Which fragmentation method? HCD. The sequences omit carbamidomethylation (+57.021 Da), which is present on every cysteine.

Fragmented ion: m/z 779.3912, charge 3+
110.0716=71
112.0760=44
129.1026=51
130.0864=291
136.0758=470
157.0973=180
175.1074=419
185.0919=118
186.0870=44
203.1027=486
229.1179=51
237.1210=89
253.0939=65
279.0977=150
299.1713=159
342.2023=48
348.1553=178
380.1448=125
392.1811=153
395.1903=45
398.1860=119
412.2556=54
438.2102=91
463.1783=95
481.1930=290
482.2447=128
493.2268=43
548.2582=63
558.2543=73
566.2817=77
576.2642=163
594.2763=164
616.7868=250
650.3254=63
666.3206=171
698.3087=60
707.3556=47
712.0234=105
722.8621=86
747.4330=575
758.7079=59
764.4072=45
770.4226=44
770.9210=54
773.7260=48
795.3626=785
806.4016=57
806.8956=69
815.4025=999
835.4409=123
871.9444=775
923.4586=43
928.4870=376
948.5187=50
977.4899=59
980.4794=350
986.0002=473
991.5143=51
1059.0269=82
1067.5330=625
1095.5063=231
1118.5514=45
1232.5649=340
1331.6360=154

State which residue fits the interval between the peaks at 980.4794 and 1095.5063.
Observed 115.0269, residue mass 115.0269, matched to aspartate (D).

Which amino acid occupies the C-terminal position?
R = arginine.

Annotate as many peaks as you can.
y6: 698.3087
y7 +P: 795.3626
y7²⁺: 398.1860
y8 +K: 923.4586
y9 +G: 980.4794
y10 +D: 1095.5063
y10²⁺: 548.2582
y11 +H: 1232.5649
y11²⁺: 616.7868
y12 +V: 1331.6360
y12²⁺: 666.3206
y13²⁺ +I: 722.8621
y15²⁺ +AN: 815.4025
y16²⁺ +I: 871.9444
y17²⁺ +L: 928.4870
y18²⁺ +D: 986.0002
y19²⁺ +Y: 1067.5330
y19³⁺: 712.0234
b2 +TT: 203.1027
b4 +YD: 481.1930
b5 +L: 594.2763
b6 +I: 707.3556
y15-H2O²⁺: 806.4016
y15-NH3²⁺: 806.8956
y18-NH3²⁺: 977.4899
y19-NH3²⁺: 1059.0269
b2-H2O: 185.0919
b3-H2O: 348.1553
b4-H2O: 463.1783
b5-H2O: 576.2642
a2: 175.1074
a5: 566.2817
AN internal: 186.0870
DL internal: 229.1179
HD internal: 253.0939
YD internal: 279.0977
IAN internal: 299.1713
DLI internal: 342.2023
TYD internal: 380.1448
YDL internal: 392.1811
LIAN internal: 412.2556
HDGK internal: 438.2102
TYDL internal: 493.2268
H immonium: 110.0716
Y immonium: 136.0758

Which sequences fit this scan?
TTYDLIANIVHDGKPSEGSYR, high